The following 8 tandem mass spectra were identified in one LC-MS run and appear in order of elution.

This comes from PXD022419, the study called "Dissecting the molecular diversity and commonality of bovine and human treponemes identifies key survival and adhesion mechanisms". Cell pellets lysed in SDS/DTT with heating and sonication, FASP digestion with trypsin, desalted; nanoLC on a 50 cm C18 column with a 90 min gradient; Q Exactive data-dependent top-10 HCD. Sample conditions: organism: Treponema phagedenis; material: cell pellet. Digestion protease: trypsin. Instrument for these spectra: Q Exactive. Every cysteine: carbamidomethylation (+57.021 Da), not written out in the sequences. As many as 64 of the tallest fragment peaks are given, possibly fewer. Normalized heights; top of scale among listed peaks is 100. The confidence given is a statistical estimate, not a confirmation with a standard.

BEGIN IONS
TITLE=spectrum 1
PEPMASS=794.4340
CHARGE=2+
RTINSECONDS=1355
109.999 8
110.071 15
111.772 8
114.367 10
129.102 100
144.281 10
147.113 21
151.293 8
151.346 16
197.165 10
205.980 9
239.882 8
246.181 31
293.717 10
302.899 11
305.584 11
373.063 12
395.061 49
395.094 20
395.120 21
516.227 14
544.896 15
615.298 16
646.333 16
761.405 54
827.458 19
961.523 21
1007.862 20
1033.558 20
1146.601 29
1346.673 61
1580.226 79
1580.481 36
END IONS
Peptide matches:
1) KIAENASIKEEEVK | 0.90
Peak labels: 129.10 -> y1-H2O+ | 1346.67 -> y12+ | 761.41 -> y6+ | 246.18 -> y2+ | 1146.60 -> y10+ | 961.52 -> y8+ | 147.11 -> y1+ | 827.46 -> b8+ | 615.30 -> y5-H2O+ | 516.23 -> internal KEEE

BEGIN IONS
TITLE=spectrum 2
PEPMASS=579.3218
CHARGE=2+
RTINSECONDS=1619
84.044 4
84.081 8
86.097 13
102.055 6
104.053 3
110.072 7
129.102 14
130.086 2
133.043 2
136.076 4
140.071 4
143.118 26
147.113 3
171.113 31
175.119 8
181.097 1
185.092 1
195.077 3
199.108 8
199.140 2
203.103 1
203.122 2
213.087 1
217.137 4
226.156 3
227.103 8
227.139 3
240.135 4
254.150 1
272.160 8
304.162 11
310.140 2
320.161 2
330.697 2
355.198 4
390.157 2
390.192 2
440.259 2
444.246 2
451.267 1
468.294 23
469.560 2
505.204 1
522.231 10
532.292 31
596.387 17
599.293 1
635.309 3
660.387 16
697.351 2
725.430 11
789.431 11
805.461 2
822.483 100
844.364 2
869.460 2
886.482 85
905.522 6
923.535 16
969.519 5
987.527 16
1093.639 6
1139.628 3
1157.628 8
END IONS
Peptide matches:
1) GLTPEKPM(+15.99)IR | 0.99
Peak labels: 822.48 -> y7-CH4SO+ | 886.48 -> y7+ | 532.29 -> y4+ | 171.11 -> b2+ | 143.12 -> a2+ | 468.29 -> y4-CH4SO+ | 596.39 -> y5-CH4SO+ | 660.39 -> y5+ | 923.54 -> y8-CH4SO+ | 987.53 -> y8+ | 86.10 -> Imm-L/I | 789.43 -> y6+ | 725.43 -> y6-CH4SO+ | 1157.63 -> prec+ | 175.12 -> y1+ | 84.08 -> Imm-K-NH3 | 199.11 -> internal TP | 227.10 -> internal PE | 272.16 -> b3+ | 102.06 -> Imm-E | 969.52 -> y8-H2O+ | 84.04 -> Imm-E-H2O | 355.20 -> internal PEK | 226.16 -> internal KP | 104.05 -> Imm-M | 330.70 -> y5++ | 869.46 -> y7-NH3+ | 181.10 -> internal TP-H2O | 254.15 -> b3-H2O+

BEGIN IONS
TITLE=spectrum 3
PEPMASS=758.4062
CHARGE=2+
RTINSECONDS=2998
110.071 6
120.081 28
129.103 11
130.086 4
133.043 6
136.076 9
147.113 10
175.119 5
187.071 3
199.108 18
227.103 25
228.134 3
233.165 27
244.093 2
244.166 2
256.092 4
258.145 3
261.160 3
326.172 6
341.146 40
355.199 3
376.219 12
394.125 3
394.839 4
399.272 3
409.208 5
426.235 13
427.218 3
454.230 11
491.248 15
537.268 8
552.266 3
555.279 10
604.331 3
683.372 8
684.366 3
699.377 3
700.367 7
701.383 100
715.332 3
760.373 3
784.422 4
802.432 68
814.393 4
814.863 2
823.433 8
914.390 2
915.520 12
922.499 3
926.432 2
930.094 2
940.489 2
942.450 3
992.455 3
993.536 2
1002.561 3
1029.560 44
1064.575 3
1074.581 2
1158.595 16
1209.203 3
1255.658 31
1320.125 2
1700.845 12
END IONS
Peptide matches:
1) FIPENITPIDTQK | 0.99
Peak labels: 701.38 -> y6+ | 802.43 -> y7+ | 1029.56 -> y9+ | 341.15 -> internal PEN | 1255.66 -> y11+ | 120.08 -> Imm-F | 233.17 -> a2+ | 227.10 -> internal PE | 199.11 -> internal TP | 1158.60 -> y10+ | 491.25 -> y4+ | 426.24 -> internal NITP | 376.22 -> y3+ | 915.52 -> y8+ | 454.23 -> internal IPEN | 129.10 -> y1-H2O+ | 147.11 -> y1+ | 555.28 -> internal PENIT | 683.37 -> y6-H2O+ | 326.17 -> internal PID | 784.42 -> y7-H2O+ | 130.09 -> y1-NH3+ | 261.16 -> b2+ | 258.15 -> y2-NH3+ | 228.13 -> internal NI | 427.22 -> internal TPID | 604.33 -> y5+ | 244.09 -> internal EN

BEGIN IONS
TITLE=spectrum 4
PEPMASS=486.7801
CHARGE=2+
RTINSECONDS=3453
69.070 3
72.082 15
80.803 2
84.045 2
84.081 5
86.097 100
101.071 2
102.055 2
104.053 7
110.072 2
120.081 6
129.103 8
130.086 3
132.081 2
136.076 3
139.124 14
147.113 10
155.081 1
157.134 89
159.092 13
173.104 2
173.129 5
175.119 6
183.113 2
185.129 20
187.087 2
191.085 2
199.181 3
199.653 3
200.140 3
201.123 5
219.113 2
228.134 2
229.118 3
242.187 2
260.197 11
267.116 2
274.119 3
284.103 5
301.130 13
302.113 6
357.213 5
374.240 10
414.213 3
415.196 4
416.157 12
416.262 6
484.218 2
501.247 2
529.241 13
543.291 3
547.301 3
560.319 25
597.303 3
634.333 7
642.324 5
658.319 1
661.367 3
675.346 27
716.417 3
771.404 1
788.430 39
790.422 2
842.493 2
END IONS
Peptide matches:
1) AILDWNLK | 0.99
Peak labels: 86.10 -> Imm-L/I | 157.13 -> a2+ | 788.43 -> y6+ | 675.35 -> y5+ | 560.32 -> y4+ | 185.13 -> b2+ | 301.13 -> internal WN | 159.09 -> Imm-W | 529.24 -> internal LDWN | 416.16 -> internal DWN | 260.20 -> y2+ | 147.11 -> y1+ | 374.24 -> y3+ | 129.10 -> y1-H2O+ | 302.11 -> internal DW | 357.21 -> y3-NH3+ | 201.12 -> internal LD-CO | 84.08 -> Imm-K-NH3 | 415.20 -> internal LDW | 229.12 -> internal LD | 414.21 -> internal WNL | 543.29 -> y4-NH3+ | 130.09 -> y1-NH3+ | 274.12 -> internal DW-CO | 200.14 -> internal NL-CO | 228.13 -> internal NL | 242.19 -> y2-H2O+ | 771.40 -> y6-NH3+ | 658.32 -> y5-NH3+
Probable co-eluting peptide: LGANAMLGVSMAVAR, charge 3, m/z 487.60; its peaks: 175.12 -> y1+ | 416.26 -> y4+ | 547.30 -> y5+ | 634.33 -> y6+ | 790.42 -> y8+

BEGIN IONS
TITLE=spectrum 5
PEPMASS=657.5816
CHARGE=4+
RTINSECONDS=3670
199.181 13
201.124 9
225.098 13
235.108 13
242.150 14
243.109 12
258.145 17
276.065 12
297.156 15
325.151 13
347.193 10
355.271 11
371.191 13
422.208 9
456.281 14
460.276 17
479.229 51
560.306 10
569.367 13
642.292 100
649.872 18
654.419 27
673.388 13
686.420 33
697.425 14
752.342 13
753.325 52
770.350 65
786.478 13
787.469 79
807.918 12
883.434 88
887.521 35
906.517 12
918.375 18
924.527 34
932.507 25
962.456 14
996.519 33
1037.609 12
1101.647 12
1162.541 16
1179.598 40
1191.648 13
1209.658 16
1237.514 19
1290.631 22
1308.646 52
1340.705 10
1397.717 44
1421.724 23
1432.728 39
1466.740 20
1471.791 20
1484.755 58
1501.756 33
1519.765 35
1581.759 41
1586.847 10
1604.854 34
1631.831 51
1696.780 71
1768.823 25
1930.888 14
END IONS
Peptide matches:
1) IKDVIQYADCIESVDRFDLAEK | 0.90
Peak labels: 1696.78 -> y14+ | 1308.65 -> y11+ | 1581.76 -> y13+ | 1179.60 -> y10+ | 1421.72 -> y12+ | 1290.63 -> y11-H2O+ | 460.28 -> y4+ | 258.15 -> y2-H2O+ | 1930.89 -> y16+ | 697.43 -> b6+ | 456.28 -> b4+ | 569.37 -> b5+ | 347.19 -> y3+
Probable co-eluting peptide: QNVFSGMGDLHTGIILDR, charge 3, m/z 658.34; its peaks: 243.11 -> b2+ | 686.42 -> y6+ | 787.47 -> y7+ | 924.53 -> y8+ | 1037.61 -> y9+ | 1209.66 -> y11+ | 1340.71 -> y12+ | 1397.72 -> y13+ | 1484.76 -> y14+ | 1631.83 -> y15+

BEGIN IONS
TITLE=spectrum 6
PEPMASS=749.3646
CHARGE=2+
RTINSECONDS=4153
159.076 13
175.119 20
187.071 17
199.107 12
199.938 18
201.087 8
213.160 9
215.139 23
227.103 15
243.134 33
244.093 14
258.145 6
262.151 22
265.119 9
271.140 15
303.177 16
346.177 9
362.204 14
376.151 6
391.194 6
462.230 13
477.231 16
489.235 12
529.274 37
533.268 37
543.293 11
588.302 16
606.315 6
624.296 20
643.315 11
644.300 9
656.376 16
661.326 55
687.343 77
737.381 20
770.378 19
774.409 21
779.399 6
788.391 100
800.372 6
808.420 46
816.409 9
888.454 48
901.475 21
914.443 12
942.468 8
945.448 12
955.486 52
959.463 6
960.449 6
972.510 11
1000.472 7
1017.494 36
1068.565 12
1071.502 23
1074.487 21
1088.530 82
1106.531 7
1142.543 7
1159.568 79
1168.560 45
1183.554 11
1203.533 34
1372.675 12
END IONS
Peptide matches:
1) GEGGELFALFDSQK | 0.99
Peak labels: 955.49 -> y8+ | 808.42 -> y7+ | 624.30 -> y5+ | 737.38 -> y6+ | 187.07 -> b2+ | 477.23 -> y4+ | 244.09 -> b3+ | 362.20 -> y3+ | 159.08 -> a2+ | 1068.57 -> y9+ | 258.15 -> y2-NH3+
Probable co-eluting peptide: LEYTVIGVNVAAENLQAAESR, charge 3, m/z 749.73; its peaks: 175.12 -> y1+ | 243.13 -> b2+ | 262.15 -> y2+ | 391.19 -> y3+ | 462.23 -> y4+ | 533.27 -> y5+ | 606.32 -> b5+ | 661.33 -> y6+ | 774.41 -> y7+ | 888.45 -> y8+ | 1017.49 -> y9+ | 1088.53 -> y10+ | 1159.57 -> y11+ | 1372.68 -> y13+

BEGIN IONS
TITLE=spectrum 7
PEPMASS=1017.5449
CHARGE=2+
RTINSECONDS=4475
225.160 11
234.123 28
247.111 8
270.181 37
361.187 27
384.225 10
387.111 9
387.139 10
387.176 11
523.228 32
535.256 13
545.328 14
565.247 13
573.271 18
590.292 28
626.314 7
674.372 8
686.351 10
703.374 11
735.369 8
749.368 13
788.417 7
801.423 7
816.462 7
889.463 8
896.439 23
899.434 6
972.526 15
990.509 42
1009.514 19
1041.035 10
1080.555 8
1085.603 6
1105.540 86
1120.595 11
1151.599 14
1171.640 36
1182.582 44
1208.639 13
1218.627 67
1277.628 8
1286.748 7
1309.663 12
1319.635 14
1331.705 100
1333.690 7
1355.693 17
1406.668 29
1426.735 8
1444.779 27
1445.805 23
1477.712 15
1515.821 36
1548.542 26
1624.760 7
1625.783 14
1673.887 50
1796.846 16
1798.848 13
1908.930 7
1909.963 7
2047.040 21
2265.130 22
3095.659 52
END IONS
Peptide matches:
1) NFVSAAILIDTTNEGDLLK | 0.99
Peak labels: 1331.71 -> y12+ | 1105.54 -> y10+ | 1218.63 -> y11+ | 1673.89 -> y16+ | 990.51 -> y9+ | 1515.82 -> y14+ | 590.29 -> b6+ | 234.12 -> a2+ | 361.19 -> b3+ | 1444.78 -> y13+ | 573.27 -> b6-NH3+ | 545.33 -> y5+ | 703.37 -> b7+ | 686.35 -> b7-NH3+ | 889.46 -> y8+ | 674.37 -> y6+ | 788.42 -> y7+ | 816.46 -> b8+

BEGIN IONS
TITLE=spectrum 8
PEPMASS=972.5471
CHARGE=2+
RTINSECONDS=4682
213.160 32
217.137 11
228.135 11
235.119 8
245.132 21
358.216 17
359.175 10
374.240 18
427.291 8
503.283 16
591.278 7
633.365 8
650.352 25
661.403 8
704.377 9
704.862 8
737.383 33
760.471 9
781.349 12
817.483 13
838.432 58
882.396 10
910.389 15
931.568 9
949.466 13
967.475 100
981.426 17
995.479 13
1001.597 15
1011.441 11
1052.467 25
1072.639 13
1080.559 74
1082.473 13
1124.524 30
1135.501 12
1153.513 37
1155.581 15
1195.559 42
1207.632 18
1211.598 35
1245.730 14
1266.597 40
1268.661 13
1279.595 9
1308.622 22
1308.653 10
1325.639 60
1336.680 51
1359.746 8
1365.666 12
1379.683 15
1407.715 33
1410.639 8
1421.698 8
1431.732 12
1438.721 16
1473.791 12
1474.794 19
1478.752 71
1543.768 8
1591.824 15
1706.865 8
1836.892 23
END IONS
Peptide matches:
1) IMLLNDTAAALLAGASTAVK | 0.90
Peak labels: 245.13 -> b2+ | 1474.79 -> y16+ isotope | 358.22 -> b3+ | 1001.60 -> y11+ | 817.48 -> y9+ | 1072.64 -> y12+ | 1473.79 -> y16+ | 217.14 -> a2+ | 633.37 -> y7+ | 1359.75 -> y15+
Probable co-eluting peptide: VIITPHVGSSTDEAALNMIETSFENLK, charge 3, m/z 972.83; its peaks: 213.16 -> b2+ | 374.24 -> y3+ | 427.29 -> b4+ | 503.28 -> y4+ | 650.35 -> y5+ | 661.40 -> b6+ | 737.38 -> y6+ | 760.47 -> b7+ | 838.43 -> y7+ | 967.48 -> y8+ | 1080.56 -> y9+ | 1207.63 -> b12+ | 1211.60 -> y10+ | 1325.64 -> y11+ | 1336.68 -> b13+ | 1407.72 -> b14+ | 1438.72 -> y12+ | 1478.75 -> b15+ | 1591.82 -> b16+